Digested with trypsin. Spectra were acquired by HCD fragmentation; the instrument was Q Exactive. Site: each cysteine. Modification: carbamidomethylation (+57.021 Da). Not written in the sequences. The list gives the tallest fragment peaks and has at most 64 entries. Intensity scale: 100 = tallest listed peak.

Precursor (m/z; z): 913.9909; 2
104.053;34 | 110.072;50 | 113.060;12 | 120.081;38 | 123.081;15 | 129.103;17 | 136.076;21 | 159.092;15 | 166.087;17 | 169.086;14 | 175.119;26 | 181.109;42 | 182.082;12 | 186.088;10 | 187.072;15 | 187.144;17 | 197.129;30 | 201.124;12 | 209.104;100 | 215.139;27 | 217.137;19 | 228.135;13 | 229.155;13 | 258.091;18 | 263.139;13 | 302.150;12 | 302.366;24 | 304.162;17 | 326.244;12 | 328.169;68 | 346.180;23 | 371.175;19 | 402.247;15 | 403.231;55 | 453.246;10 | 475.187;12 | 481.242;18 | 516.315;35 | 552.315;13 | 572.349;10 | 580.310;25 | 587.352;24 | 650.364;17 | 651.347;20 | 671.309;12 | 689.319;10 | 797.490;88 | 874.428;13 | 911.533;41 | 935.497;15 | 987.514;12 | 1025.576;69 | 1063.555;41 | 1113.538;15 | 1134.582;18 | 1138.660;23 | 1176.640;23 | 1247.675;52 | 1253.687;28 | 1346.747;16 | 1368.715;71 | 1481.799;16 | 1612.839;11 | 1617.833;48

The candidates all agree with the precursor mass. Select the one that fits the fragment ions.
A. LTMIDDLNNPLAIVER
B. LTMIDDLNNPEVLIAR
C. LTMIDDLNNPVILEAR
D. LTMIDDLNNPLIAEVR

The answer is LTMIDDLNNPLAIVER, option A.

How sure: 0.99
Peak labels:
mz,ion
104.053,imm(M)
175.119,y(1)
187.144,a(2)
197.129,b(2)-H2O
215.139,b(2)
228.135,internal LN
304.162,y(2)
328.169,b(3)-H2O
346.180,b(3)
403.231,y(3)
475.187,internal MIDD
516.315,y(4)
587.352,y(5)
671.309,b(6)-H2O
689.319,b(6)
797.490,y(7)
911.533,y(8)
1025.576,y(9)
1138.660,y(10)
1253.687,y(11)
1368.715,y(12)
1481.799,y(13)
1612.839,y(14)